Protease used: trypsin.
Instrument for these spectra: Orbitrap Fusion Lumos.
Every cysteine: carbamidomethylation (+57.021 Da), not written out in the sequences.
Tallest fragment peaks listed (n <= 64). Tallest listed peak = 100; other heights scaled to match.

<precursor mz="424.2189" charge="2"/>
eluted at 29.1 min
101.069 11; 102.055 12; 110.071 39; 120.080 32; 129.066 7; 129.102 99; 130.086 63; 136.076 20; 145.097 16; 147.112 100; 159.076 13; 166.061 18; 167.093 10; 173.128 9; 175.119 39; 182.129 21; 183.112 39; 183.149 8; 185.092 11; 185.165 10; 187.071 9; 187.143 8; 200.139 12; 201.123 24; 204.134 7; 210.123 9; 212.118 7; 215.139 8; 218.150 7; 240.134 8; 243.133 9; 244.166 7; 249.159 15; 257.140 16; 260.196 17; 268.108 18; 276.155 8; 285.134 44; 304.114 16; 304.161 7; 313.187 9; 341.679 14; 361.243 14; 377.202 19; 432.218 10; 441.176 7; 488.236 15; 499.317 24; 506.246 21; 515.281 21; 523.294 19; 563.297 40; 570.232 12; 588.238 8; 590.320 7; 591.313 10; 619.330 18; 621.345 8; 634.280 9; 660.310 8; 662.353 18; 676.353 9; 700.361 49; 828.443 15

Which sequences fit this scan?
1. FHSDTLK | very strong, 98%

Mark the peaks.
147.112 = y1 | 260.196 = y2 | 361.243 = y3 | 563.297 = y5 | 700.361 = y6 | 285.134 = b2 | 588.238 = b5 | 129.102 = y1-H2O | 130.086 = y1-NH3 | 341.679 = y6-H2O 2+ | 570.232 = b5-H2O | 257.140 = a2 | 304.114 = SDT internal | 110.071 = Imm-H | 120.080 = Imm-F